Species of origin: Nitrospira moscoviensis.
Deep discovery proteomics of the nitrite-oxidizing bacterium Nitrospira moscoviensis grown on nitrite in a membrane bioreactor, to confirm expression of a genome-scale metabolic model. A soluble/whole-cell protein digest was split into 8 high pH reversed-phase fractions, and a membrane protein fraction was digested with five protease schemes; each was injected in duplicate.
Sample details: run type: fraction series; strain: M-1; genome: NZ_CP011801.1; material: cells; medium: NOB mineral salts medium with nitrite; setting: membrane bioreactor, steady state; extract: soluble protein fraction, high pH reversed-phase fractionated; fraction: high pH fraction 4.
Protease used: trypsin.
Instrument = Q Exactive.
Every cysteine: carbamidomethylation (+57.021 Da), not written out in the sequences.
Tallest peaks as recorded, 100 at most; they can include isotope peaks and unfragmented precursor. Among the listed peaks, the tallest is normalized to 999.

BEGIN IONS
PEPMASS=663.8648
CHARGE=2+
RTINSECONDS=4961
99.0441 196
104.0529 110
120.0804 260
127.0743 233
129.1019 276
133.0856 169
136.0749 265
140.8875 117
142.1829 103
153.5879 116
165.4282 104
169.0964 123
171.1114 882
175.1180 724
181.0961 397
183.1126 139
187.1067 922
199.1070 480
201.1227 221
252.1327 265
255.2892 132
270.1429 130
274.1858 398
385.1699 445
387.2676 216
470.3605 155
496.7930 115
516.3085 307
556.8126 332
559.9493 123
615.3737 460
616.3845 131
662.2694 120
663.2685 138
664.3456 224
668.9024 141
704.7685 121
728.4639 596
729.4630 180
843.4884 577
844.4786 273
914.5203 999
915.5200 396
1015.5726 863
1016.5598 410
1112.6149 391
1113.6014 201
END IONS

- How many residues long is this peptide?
  Residue count: 12.

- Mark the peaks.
  171.1114 is int. PT-CO; 175.1180 is y1; 181.0961 is int. PT-H2O; 187.1067 is a2; 199.1070 is int. PT; 252.1327 is int. PTA-H2O; 270.1429 is int. PTA; 274.1858 is y2; 385.1699 is int. PTAD; 387.2676 is y3; 516.3085 is y4; 556.8126 is y10^2; 615.3737 is y5; 728.4639 is y6; 729.4630 is y6+i; 843.4884 is y7; 914.5203 is y8; 915.5200 is y8+i; 1015.5726 is y9; 1112.6149 is y10

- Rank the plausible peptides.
  DVPTADLVELVR
Confidence in the match: near certain

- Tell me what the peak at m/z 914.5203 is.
  The signal at m/z 914.5203 corresponds to y8, namely the last 8 residues (ADLVELVR), charge 1+.